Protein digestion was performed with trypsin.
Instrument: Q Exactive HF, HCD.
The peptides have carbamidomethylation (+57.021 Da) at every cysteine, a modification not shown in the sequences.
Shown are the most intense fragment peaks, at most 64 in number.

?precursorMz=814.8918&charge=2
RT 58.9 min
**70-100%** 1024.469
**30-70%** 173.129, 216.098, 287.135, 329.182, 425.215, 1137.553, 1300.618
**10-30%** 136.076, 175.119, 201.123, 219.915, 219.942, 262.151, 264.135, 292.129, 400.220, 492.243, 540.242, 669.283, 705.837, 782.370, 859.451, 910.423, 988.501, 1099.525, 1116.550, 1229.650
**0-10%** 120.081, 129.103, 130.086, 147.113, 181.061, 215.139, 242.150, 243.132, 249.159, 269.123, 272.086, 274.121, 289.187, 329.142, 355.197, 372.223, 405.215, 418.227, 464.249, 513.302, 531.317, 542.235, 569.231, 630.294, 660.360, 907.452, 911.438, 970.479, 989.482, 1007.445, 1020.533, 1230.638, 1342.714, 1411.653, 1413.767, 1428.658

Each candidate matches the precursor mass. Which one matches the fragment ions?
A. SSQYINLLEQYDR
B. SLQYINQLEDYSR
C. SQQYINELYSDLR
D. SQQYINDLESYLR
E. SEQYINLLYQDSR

SLQYINQLEDYSR, listed as B. Matched ions (b and y): 1 for A, 13 for B, 2 for C, 2 for D and 2 for E.

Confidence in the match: high, 90%
Assigned peaks: 1024.469 [y8]; 1300.618 [y10]; 173.129 [a2]; 1137.553 [y9]; 329.182 [b3]; 425.215 [y3]; 201.123 [b2]; 782.370 [y6]; 540.242 [y4]; 492.243 [b4]; 910.423 [y7]; 669.283 [y5]; 705.837 [y11-H2O(2+)]; 264.135 [internal-QY-CO]; 292.129 [internal-QY]; 175.119 [y1]; 136.076 [Imm-Y]; 262.151 [y2]; 1007.445 [y8-NH3]; 215.139 [internal-LE-CO]; 242.150 [internal-LQ]; 243.132 [internal-LE]; 405.215 [internal-LQY]; 464.249 [a4]; 1411.653 [y11-NH3]